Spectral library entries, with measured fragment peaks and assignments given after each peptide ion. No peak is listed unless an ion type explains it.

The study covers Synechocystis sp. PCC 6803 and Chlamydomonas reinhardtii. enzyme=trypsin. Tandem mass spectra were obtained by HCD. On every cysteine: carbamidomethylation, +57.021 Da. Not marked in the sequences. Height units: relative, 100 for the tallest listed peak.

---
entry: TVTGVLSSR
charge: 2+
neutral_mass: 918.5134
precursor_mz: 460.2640
moz: [173.128, 201.123, 349.182, 462.268, 561.336, 618.356, 701.393, 719.402]
I: [94, 20, 8, 18, 7, 26, 6, 100]
assignment: ["a2", "b2", "y3", "y4", "y5", "y6", "y7-18", "y7"]
Estimated probability: 99%

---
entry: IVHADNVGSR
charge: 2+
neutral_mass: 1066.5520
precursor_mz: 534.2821
moz: [158.092, 175.119, 181.108, 185.165, 209.103, 209.139, 213.159, 237.134, 262.151, 302.144, 319.172, 324.130, 332.207, 350.218, 418.239, 419.201, 419.697, 428.206, 477.739, 525.763, 532.282, 647.308, 718.345, 855.404, 954.472]
I: [1, 6, 5, 15, 13, 3, 3, 6, 24, 2, 2, 2, 4, 13, 2, 3, 3, 100, 11, 4, 15, 27, 65, 41, 2]
assignment: ["y1-17", "y1", "int HA-28", "a2", "int HA", "int VH-28", "b2", "int VH", "y2", "y3-17", "y3", "int HAD", "b3-18", "b3", "y4", "y8-18^2+", "y8-17^2+", "y8^2+", "y9^2+", "precursor-17^2+", "y5", "y6", "y7", "y8", "y9"]
Estimated probability: 99%

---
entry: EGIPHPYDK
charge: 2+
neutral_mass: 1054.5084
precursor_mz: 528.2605
moz: [130.086, 169.061, 187.071, 207.124, 235.119, 262.140, 272.159, 378.686, 425.201, 522.255, 641.304, 659.311, 756.363]
I: [9, 15, 39, 9, 33, 13, 9, 22, 11, 100, 11, 15, 43]
assignment: ["y1-17", "b2-18", "b2", "int PH-28", "int PH", "y2", "a3", "y6^2+", "y3", "y4", "y5-18", "y5", "y6"]
Estimated probability: 99%

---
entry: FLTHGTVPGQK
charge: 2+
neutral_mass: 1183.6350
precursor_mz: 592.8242
moz: [120.081, 129.102, 130.086, 147.112, 195.087, 233.164, 239.114, 258.144, 261.159, 275.171, 283.140, 332.192, 403.217, 403.713, 411.234, 412.223, 429.245, 453.741, 462.747, 499.264, 519.289, 583.819, 639.323, 657.334, 686.381, 728.408, 738.391, 756.404, 823.441, 910.476, 924.485, 1038.524]
I: [35, 25, 10, 32, 8, 45, 15, 12, 14, 9, 20, 16, 8, 8, 10, 65, 100, 12, 45, 7, 9, 9, 15, 18, 64, 11, 28, 22, 29, 10, 29, 8]
assignment: ["imm F", "y1-18", "y1-17", "y1", "int HG", "a2", "int TH", "y2-17", "b2", "y2", "int PGQ", "y3", "y8-18^2+", "y8-17^2+", "y4-18", "y8^2+", "y4", "y9-18^2+", "y9^2+", "b4", "y10^2+", "precursor-18^2+", "b6-18", "b6", "y7", "a7", "b7-18", "b7", "y8", "b9", "y9", "b10"]
Estimated probability: 99%

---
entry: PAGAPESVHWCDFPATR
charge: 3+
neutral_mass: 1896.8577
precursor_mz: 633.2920
moz: [129.066, 141.102, 159.091, 169.097, 175.119, 199.107, 200.102, 226.118, 227.102, 269.160, 296.123, 296.149, 297.155, 314.135, 324.145, 324.167, 347.206, 413.201, 423.708, 427.229, 444.255, 550.261, 591.324, 595.264, 599.202, 644.797, 688.311, 706.352, 736.341, 752.836, 792.352, 801.360, 801.862, 836.879, 865.389, 866.382, 900.907, 1052.459, 1172.492, 1189.519, 1288.581, 1375.624]
I: [7, 100, 12, 58, 20, 10, 4, 81, 20, 29, 9, 5, 43, 17, 10, 7, 5, 7, 4, 7, 26, 15, 85, 37, 10, 6, 21, 16, 8, 5, 8, 77, 83, 10, 34, 76, 31, 96, 5, 60, 5, 14]
assignment: ["int AG", "a2", "imm W", "b2", "y1", "int PE-28", "int AGA", "b3", "int PE", "a4", "int PES-18", "int HW-28", "b4", "int PES", "int HW", "int SVH", "y3", "int PESV", "b9^2+", "y4-17", "y4", "int PESVH", "y5", "y9^2+", "int HWCD", "y10^2+", "y11^2+", "y6", "int PESVHW", "y12^2+", "y13-18^2+", "y13^2+", "y13^2+ iso1", "y14^2+", "y15^2+", "y7", "y16^2+", "y8", "y9-17", "y9", "y10", "y11"]
Estimated probability: 99%